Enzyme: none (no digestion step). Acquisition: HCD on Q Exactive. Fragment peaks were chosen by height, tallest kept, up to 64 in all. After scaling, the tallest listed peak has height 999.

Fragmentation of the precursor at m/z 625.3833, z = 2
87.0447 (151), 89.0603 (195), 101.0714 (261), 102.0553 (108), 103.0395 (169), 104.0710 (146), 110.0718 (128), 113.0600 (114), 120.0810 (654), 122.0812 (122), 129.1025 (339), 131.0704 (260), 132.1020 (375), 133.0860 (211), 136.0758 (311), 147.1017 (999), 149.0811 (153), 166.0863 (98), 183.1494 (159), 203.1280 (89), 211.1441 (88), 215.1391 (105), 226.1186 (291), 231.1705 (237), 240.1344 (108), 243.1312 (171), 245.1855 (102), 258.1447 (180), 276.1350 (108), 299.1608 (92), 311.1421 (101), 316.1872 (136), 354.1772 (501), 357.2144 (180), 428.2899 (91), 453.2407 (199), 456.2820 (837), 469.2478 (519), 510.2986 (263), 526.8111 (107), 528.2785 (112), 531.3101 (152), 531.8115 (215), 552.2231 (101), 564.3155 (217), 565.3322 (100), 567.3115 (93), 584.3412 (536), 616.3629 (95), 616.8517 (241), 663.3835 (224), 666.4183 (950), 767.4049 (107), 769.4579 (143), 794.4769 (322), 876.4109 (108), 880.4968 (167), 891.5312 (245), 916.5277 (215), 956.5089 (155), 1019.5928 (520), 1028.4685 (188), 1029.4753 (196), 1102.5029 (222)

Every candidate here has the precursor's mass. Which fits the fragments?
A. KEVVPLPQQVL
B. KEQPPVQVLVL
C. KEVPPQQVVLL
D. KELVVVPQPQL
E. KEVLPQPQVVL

The answer is A. b and y ions matched: 11 for A, 5 for B, 4 for C, 3 for D and 6 for E.

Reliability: good, 90%
Assigned peaks:
132.1020  y1
231.1705  y2
584.3412  y5
794.4769  y7
258.1447  b2
357.2144  b3
456.2820  b4
666.4183  b6
891.5312  b8
1019.5928  b9
510.2986  b9^2
567.3115  y5-NH3
240.1344  b2-H2O
428.2899  a4
354.1772  int(PQQ)
564.3155  int(PLPQQ)
663.3835  int(PLPQQV)
101.0714  immonium Q
102.0553  immonium E